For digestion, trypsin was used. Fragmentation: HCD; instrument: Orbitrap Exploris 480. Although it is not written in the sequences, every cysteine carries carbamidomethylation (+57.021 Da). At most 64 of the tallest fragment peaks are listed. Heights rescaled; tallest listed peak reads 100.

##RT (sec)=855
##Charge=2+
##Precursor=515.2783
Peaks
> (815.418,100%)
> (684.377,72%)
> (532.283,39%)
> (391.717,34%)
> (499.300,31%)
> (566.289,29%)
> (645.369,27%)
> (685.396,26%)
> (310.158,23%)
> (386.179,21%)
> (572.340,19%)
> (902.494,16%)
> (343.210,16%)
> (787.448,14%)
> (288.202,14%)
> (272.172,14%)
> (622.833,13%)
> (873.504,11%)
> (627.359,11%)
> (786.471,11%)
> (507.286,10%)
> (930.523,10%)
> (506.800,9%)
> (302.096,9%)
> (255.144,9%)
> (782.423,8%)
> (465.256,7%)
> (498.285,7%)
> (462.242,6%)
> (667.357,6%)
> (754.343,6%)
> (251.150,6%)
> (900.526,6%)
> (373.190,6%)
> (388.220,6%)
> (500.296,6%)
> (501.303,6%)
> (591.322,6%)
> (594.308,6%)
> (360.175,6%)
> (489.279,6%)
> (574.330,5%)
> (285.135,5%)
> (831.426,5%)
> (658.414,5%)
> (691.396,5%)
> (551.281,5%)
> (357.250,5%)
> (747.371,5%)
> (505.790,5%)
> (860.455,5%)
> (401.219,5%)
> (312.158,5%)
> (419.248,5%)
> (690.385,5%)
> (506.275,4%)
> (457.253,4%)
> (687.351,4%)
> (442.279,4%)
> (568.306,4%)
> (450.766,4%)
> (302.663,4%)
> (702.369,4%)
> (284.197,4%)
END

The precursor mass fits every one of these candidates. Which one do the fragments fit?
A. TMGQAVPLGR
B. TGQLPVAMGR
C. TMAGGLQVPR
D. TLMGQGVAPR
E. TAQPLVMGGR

The answer is TLMGQGVAPR, option D.

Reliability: 99%
Explained peaks: 255.144 = y2-NH3+ | 272.172 = y2+ | 343.210 = y3+ | 442.279 = y4+ | 499.300 = y5+ | 506.275 = prec-H2O++ | 627.359 = y6+ | 667.357 = y7-NH3+ | 684.377 = y7+ | 687.351 = b7+ | 815.418 = y8+